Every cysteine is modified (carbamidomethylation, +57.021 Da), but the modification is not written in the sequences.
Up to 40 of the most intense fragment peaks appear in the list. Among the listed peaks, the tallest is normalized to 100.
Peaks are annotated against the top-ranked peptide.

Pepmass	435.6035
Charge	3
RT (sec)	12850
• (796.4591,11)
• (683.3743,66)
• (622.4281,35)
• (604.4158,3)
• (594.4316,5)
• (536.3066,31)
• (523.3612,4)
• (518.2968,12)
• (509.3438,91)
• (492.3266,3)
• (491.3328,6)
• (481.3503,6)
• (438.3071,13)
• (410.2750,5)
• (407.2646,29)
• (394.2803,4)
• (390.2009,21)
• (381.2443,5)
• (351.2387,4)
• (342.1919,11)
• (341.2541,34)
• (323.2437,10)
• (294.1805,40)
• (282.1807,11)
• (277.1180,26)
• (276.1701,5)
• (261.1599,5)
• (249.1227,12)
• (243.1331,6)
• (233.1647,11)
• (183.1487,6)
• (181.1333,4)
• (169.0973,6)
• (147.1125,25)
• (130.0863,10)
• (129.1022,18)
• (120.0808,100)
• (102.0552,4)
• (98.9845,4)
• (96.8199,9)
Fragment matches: 147.1125 = y(1) | 294.1805 = y(2) | 407.2646 = y(3) | 536.3066 = y(4) | 683.3743 = y(5) | 342.1919 = y(5)++ | 796.4591 = y(6) | 341.2541 = b(3) | 438.3071 = b(4) | 509.3438 = b(5) | 622.4281 = b(6) | 129.1022 = y(1)-H2O | 130.0863 = y(1)-NH3 | 276.1701 = y(2)-H2O | 518.2968 = y(4)-H2O | 323.2437 = b(3)-H2O | 491.3328 = b(5)-H2O | 604.4158 = b(6)-H2O | 481.3503 = a(5) | 594.4316 = a(6) | 169.0973 = int. PA | 233.1647 = int. LF-CO | 243.1331 = int. EL | 249.1227 = int. FE-CO | 261.1599 = int. LF | 277.1180 = int. FE | 282.1807 = int. PAL | 390.2009 = int. LFE | 102.0552 = imm. E | 120.0808 = imm. F
Best hit: KLVPALFELFK [99%]
Calculated monoisotopic mass: 1303.7904 Da | Error: -1.3 ppm | Intensity explained: 93% | Cleavages seen: 8 of 10

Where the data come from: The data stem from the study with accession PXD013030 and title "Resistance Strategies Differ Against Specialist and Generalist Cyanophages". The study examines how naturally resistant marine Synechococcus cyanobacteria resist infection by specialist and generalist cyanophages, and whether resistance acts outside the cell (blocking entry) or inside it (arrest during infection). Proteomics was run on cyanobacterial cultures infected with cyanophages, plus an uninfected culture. Sample details: organism: Synechococcus; treatment: uninfected. Protease: trypsin. Which instrument and fragmentation? Q Exactive and HCD.